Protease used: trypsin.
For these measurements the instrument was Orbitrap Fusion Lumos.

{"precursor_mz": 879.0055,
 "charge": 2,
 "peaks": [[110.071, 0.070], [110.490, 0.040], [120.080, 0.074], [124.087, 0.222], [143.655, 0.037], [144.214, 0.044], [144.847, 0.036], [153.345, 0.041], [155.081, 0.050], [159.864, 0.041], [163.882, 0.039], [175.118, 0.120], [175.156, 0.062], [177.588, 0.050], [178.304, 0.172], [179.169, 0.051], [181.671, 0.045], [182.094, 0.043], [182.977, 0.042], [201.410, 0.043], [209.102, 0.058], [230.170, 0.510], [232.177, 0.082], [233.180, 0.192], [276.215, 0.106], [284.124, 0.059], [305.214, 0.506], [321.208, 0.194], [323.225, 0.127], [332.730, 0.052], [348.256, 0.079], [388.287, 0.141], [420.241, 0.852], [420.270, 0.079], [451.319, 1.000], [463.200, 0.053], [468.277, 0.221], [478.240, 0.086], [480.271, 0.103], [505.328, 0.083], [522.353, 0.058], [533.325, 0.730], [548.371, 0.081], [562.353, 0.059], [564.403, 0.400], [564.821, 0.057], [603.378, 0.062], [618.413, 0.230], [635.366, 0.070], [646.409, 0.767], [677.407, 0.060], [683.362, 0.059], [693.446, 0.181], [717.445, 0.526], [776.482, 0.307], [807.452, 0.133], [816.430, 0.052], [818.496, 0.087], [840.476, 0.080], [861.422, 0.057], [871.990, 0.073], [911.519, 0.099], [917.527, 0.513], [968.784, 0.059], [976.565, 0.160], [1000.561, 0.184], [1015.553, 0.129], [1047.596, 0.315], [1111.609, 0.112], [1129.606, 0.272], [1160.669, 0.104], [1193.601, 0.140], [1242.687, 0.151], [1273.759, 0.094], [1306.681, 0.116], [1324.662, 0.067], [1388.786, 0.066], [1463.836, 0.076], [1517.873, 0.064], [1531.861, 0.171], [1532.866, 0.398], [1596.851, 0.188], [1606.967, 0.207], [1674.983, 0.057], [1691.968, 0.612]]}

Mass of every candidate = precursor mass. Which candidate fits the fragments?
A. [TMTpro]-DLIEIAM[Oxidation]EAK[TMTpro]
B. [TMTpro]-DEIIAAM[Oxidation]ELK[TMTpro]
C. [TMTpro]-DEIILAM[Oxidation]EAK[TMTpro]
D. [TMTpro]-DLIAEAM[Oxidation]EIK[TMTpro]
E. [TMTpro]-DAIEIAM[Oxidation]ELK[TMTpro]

D.

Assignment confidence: confident, 99%
Ions assigned:
  305.214 whole tag
  420.241 b1
  451.319 y1
  505.328 a2
  533.325 b2
  564.403 y2
  618.413 a3
  646.409 b3
  693.446 y3
  717.445 b4
  776.482 y4-CH4SO
  840.476 y4
  911.519 y5
  917.527 b6
  976.565 y6-CH4SO
  1000.561 b7-CH4SO
  1047.596 y7-CH4SO
  1129.606 b8-CH4SO
  1193.601 b8
  1242.687 b9-CH4SO
  1273.759 y9-CH4SO
  1306.681 b9